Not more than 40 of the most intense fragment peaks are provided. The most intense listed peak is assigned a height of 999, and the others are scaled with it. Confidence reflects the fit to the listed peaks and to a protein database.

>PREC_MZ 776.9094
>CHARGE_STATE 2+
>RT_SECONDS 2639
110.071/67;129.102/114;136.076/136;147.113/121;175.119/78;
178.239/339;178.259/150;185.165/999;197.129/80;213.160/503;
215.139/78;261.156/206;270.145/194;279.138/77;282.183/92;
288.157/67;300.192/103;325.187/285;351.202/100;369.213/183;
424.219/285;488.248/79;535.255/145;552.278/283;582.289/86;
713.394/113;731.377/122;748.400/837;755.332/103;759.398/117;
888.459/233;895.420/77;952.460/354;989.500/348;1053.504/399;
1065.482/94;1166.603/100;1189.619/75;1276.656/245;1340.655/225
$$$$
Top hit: LVSSLTGM[Oxidation]PVQYNK
Probability correct: 0.99
Not ruled out: none
Mods: oxidation on M8; Theoretical neutral mass: 1551.7967 Da; Cleavages seen: 9 of 13; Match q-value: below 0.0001
Ions assigned: 147.113 y_1, 261.156 y_2, 424.219 y_3, 552.278 y_4, 748.400 y_6, 952.460 y_8, 1053.504 y_9, 1340.655 y_12, 213.160 b_2, 300.192 b_3, 129.102 y_1-H2O, 535.255 y_4-NH3, 731.377 y_6-NH3, 888.459 y_8-CH4SO, 989.500 y_9-CH4SO, 1189.619 y_11-CH4SO, 1276.656 y_12-CH4SO, 282.183 b_3-H2O, 369.213 b_4-H2O, 185.165 a_2, 197.129 internal PV, 215.139 internal LT, 270.145 internal SSL-H2O, 288.157 internal SSL, 325.187 internal PVQ, 488.248 internal PVQY, 136.076 immonium Y

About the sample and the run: The origin of the sample is Moorella thermoacetica ATCC 39073. Experimental condition: strain: ATCC 39073. Cleavage enzyme: trypsin. Fragment spectra were generated by HCD and measured on Orbitrap Fusion Lumos.